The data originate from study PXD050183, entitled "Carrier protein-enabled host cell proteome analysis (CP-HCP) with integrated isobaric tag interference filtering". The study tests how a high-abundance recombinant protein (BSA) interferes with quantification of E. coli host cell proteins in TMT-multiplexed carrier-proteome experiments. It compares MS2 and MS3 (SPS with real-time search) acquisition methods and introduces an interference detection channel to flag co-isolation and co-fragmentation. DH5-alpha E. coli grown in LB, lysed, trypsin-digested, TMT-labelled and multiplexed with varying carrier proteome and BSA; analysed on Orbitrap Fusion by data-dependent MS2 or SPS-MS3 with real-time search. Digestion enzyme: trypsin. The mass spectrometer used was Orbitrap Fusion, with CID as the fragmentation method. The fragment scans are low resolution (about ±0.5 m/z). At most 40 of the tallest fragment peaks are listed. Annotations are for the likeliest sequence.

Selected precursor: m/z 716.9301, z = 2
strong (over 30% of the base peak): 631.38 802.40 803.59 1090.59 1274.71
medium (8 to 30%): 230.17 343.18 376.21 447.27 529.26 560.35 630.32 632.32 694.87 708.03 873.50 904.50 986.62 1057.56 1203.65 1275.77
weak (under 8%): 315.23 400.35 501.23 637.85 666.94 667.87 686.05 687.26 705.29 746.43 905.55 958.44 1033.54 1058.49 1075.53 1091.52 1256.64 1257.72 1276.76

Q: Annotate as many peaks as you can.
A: 376.21 = y1, 447.27 = y2, 560.35 = y3, 631.38 = y4, 746.43 = y5, 904.50 = y7, 1033.54 = y8, 1090.59 = y9, 343.18 = b1, 400.35 = b2, 529.26 = b3, 630.32 = b4, 687.26 = b5, 802.40 = b6, 873.50 = b7, 986.62 = b8, 1057.56 = b9, 315.23 = a1, 501.23 = a3, 958.44 = a8, 708.03 = parent-18(2+), 632.32 = y4+i, 905.55 = y7+i, 1058.49 = b9+i, 1091.52 = y9+i

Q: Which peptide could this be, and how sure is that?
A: (+229.16)-LGETGDAIAK(+229.16)
Confidence: 99%
Other contenders: none